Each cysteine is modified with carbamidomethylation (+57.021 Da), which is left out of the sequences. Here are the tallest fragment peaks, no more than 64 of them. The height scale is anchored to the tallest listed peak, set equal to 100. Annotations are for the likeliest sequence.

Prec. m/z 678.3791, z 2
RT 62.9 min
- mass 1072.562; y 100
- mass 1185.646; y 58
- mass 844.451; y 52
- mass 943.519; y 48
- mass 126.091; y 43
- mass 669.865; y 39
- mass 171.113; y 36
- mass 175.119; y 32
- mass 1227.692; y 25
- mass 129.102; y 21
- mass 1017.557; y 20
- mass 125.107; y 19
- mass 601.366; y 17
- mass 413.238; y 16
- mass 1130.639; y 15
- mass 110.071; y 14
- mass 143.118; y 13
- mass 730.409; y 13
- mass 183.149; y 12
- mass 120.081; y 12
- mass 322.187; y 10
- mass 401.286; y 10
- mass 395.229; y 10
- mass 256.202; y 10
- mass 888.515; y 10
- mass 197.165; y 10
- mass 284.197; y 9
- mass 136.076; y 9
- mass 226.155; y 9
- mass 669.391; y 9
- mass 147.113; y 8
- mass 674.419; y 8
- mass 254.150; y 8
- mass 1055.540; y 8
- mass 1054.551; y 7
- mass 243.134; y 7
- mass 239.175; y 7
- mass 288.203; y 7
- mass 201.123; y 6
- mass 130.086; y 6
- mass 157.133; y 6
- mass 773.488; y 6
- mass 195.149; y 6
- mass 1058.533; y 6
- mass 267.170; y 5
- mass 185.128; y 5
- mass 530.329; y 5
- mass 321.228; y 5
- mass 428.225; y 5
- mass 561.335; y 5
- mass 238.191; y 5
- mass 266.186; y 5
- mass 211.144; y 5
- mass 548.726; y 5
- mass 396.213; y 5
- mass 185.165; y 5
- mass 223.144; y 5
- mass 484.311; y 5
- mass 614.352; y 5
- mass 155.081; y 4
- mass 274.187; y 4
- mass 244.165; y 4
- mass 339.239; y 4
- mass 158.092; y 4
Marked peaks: y1 = 175.12, y2 = 288.20, y3 = 401.29, y4 = 530.33, y5 = 601.37, y6 = 730.41, y7 = 844.45, y8 = 943.52, y9 = 1072.56, y10 = 1185.65, b1 = 171.11, b2 = 284.20, b3 = 413.24, y1-NH3 = 158.09, y9-H2O = 1054.55, y9-NH3 = 1055.54, b2-H2O = 266.19, b2-NH3 = 267.17, b3-H2O = 395.23, b3-NH3 = 396.21, a1 = 143.12, a2 = 256.20, prec-NH3(2+) = 669.87, internal LE = 243.13
Proposed sequence: [Acetyl]-KLEVNEAELLR - 0.99
PTMs: acetylation on the N-terminus
Chemical formula: C59H102N16O20
Calculated mass: 1354.7456 Da
Mass error: -1.5 ppm
Intensity explained: 58%
Bond coverage: 10 of 10
Protein's organism: Homo sapiens

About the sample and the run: The sample was prepared from Homo sapiens. Experimental condition: clinical group: histologically normal; time: adult; material: testis; extract: SDS-PAGE gel protein fractionation; method: gel fractionation, LTQ Orbitrap Elite; fraction: 18. The digest was prepared with trypsin. Fragmented using HCD.